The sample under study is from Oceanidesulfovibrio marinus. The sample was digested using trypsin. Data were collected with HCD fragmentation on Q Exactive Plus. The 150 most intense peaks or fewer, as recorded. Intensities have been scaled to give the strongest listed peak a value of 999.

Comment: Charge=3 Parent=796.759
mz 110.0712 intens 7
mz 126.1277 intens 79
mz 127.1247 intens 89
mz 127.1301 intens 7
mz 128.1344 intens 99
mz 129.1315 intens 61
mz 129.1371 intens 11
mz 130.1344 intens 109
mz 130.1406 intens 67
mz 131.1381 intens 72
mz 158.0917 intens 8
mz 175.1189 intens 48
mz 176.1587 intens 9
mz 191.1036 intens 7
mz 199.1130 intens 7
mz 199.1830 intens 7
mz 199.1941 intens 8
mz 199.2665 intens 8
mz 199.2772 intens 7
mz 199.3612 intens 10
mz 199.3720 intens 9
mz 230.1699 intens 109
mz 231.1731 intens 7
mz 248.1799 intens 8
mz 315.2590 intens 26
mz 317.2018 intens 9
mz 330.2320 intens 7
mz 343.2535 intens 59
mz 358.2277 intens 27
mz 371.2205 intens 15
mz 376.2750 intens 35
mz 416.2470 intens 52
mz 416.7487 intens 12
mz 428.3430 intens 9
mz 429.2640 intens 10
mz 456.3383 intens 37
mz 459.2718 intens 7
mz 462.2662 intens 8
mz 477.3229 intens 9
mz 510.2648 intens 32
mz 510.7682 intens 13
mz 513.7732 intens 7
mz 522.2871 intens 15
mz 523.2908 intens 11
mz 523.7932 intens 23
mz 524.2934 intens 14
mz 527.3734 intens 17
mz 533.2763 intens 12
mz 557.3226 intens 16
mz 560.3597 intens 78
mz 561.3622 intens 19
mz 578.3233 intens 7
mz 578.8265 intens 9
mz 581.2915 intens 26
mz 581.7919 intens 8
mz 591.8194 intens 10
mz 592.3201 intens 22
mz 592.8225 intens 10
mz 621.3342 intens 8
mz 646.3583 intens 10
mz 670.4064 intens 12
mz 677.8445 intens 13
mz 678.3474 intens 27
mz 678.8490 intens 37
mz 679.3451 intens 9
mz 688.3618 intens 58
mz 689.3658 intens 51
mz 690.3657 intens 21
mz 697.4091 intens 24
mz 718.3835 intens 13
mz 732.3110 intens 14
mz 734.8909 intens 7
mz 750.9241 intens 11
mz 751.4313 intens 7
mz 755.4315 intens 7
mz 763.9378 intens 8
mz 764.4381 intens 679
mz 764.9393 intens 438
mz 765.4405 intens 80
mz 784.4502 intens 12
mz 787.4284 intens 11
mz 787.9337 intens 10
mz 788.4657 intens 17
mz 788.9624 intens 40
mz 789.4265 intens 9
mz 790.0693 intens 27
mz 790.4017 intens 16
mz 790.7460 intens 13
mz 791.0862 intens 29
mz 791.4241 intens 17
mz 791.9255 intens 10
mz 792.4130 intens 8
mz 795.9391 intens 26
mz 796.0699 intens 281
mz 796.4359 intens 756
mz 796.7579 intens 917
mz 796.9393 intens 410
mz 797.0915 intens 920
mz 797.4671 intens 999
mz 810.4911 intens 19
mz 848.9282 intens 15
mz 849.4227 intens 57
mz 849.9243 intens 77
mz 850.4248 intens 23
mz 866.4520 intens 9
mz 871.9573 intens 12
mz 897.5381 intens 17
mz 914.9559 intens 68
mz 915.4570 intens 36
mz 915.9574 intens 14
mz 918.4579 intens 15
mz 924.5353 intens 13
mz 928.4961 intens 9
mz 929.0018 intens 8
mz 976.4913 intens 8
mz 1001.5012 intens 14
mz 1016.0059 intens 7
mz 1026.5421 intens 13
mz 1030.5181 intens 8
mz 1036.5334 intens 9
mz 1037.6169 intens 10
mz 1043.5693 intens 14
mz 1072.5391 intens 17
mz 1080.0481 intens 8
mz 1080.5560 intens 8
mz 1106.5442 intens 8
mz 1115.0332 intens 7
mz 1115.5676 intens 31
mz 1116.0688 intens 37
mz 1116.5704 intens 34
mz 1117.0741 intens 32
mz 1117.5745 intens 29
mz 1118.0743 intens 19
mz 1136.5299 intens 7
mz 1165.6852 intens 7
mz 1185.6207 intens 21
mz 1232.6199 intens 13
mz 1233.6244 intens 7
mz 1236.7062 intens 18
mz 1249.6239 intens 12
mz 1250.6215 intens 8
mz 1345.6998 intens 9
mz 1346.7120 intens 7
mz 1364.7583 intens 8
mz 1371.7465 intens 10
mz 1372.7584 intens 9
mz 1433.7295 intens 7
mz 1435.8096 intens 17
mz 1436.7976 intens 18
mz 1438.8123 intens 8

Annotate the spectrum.
m/z 376.2750: y1
m/z 560.3597: y3
m/z 416.2470: y5(2+)
m/z 1043.5693: y7
m/z 522.2871: y7(2+)
m/z 578.8265: y8(2+)
m/z 871.9573: y14(2+)
m/z 928.4961: y15(2+)
m/z 1036.5334: y17(2+)
m/z 317.2018: b1
m/z 533.2763: b3
m/z 646.3583: b4
m/z 976.4913: b7
m/z 1232.6199: b10
m/z 1345.6998: b11
m/z 914.9559: b15(2+)
m/z 1026.5421: y7-NH3
m/z 513.7732: y7-NH3(2+)
m/z 848.9282: b14-NH3(2+)
m/z 790.7460: prec-H2O(3+)
m/z 791.0862: prec-NH3(3+)
m/z 796.7579: prec(3+)
m/z 230.1699: cleaved tag
m/z 126.1277: reporter ion
m/z 127.1247: reporter ion
m/z 127.1301: reporter ion
m/z 128.1344: reporter ion
m/z 129.1315: reporter ion
m/z 129.1371: reporter ion
m/z 130.1344: reporter ion
m/z 130.1406: reporter ion
m/z 131.1381: reporter ion
m/z 231.1731: cleaved tag 13C
m/z 416.7487: y5(2+) 13C
m/z 561.3622: y3 13C
m/z 791.4241: prec-NH3(3+) 13C
m/z 797.0915: prec(3+) 13C
m/z 915.4570: b15(2+) 13C
m/z 915.9574: b15(2+) 13C2
m/z 929.0018: y15(2+) 13C
m/z 1233.6244: b10 13C
m/z 1346.7120: b11 13C

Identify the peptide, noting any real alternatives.
[TMT6plex]-SSEIC[Carbamidomethyl]GLNAAIPDRDPSK[TMT6plex] (99%)

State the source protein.
Glutamate synthase (DQK91_01375, A0A6P1ZLE9), residues 327 to 344.

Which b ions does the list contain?
b1, b3, b4, b7, b10, b11 and b15.